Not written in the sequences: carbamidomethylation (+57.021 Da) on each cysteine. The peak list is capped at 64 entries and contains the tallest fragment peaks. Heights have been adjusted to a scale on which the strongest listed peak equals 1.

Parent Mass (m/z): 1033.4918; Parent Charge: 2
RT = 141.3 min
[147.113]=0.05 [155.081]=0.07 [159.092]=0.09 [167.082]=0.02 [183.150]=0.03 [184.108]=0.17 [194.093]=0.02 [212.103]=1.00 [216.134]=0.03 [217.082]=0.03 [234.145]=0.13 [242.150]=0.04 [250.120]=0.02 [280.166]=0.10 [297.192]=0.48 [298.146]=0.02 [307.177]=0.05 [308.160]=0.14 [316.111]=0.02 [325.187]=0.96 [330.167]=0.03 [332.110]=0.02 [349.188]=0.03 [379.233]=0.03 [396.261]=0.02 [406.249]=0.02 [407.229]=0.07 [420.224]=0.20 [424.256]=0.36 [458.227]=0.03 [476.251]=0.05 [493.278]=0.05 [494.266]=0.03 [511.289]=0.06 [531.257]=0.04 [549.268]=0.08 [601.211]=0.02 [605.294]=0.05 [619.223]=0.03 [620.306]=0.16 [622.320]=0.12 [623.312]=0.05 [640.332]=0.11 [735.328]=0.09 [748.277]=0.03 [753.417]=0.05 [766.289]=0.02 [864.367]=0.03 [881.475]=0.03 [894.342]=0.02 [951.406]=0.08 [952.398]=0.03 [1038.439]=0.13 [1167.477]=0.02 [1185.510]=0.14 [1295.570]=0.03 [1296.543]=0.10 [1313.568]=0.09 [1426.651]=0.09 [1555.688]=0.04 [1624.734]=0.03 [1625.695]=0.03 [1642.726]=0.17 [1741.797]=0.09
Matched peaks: 147.113 is y1; 234.145 is y2; 420.224 is y3; 549.268 is y4; 620.306 is y5; 735.328 is y6; 864.367 is y7; 951.406 is y8; 1038.439 is y9; 1185.510 is y10; 1313.568 is y11; 1426.651 is y12; 1555.688 is y13; 1642.726 is y14; 424.256 is b4; 511.289 is b5; 640.332 is b6; 753.417 is b7; 881.475 is b8; 216.134 is y2-18; 531.257 is y4-18; 1296.543 is y11-17; 1625.695 is y14-17; 406.249 is b4-18; 407.229 is b4-17; 493.278 is b5-18; 494.266 is b5-17; 622.320 is b6-18; 396.261 is a4; 217.082 is int(SE); 242.150 is int(IQ); 330.167 is int(ISE); 332.110 is int(SED); 458.227 is int(SEIQ); 476.251 is int(IQFS); 159.092 is imm. W
Proposed peptide: [+26.0157]-NGLISEIQFSSEDAEWSK, 0.80
Observed mass: 2064.969 Da

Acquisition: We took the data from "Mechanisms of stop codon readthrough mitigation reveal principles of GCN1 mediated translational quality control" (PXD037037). The study's record names Caenorhabditis elegans and Homo sapiens. The sample was digested using trypsin. Which instrument and fragmentation? Q Exactive HF and HCD.